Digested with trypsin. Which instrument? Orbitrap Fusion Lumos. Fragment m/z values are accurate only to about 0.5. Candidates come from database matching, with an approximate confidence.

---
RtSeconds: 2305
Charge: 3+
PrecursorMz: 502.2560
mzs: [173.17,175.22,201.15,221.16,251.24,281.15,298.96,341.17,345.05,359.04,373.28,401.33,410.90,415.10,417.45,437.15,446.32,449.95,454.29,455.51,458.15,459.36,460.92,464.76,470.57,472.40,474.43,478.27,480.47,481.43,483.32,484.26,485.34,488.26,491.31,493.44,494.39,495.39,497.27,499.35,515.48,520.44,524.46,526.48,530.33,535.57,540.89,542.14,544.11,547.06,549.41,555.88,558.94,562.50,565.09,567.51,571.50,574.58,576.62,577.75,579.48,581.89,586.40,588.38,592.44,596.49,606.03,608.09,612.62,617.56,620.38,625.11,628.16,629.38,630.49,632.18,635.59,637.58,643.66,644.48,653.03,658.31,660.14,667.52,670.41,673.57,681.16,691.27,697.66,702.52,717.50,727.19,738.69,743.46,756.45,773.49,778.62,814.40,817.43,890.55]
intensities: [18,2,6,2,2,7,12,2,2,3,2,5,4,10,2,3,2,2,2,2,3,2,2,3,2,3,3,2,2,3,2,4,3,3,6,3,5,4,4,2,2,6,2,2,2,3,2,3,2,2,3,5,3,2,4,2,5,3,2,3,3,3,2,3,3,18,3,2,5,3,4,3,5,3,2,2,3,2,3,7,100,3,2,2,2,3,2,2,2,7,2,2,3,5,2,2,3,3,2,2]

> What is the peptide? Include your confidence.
{"TVLSREQAEGMGAR": "near certain, 99%"}

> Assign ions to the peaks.
y12 2+ (653.03) | y11 2+ (596.49) | a2 (173.17) | y5 (491.31) | b2 (201.15) | y6 (620.38) | y1 (175.22)

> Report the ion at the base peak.
The ion at m/z 653.03 is y12 2+, corresponding to the last 12 residues (LSREQAEGMGAR), charge 2+.